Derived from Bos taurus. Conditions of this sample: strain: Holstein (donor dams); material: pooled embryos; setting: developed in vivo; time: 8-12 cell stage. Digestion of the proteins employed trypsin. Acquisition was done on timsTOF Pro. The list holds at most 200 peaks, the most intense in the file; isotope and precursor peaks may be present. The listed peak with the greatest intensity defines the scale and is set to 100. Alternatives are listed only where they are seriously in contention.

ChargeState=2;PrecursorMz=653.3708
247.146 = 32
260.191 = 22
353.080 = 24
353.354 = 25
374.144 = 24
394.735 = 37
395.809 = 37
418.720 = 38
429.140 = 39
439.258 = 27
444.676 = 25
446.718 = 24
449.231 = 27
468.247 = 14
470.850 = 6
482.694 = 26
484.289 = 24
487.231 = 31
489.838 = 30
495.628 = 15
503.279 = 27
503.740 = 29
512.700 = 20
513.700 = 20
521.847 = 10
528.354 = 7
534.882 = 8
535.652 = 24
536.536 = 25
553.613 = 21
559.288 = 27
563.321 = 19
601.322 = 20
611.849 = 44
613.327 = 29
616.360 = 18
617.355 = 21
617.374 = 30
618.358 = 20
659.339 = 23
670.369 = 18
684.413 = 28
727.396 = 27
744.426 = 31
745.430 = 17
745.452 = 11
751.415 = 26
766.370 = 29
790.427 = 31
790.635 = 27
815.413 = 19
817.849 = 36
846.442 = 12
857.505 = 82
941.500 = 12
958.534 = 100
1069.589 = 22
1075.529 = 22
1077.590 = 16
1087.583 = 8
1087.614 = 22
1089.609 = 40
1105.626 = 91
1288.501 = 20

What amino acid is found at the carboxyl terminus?
It is lysine (K).

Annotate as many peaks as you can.
y2 at 260.19, y4 at 503.28, y5 at 616.36, y6 at 744.43, y7 at 857.51, y8 at 958.53, y9 at 1105.63, b4 at 449.23, y6-NH3 at 727.40, y9-H2O at 1087.61, y6 13C at 745.43

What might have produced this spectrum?
SIFTLQIQDLK (very high)

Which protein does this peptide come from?
Myosin heavy chain 15 (MYH15, A0A3Q1LL07), residues 1299 to 1309.

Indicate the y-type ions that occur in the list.
y2, y4, y5, y6, y7, y8 and y9.

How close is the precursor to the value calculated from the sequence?
By calculation the m/z is 653.3743, which means an error of -5.3 ppm.

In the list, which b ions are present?
b4.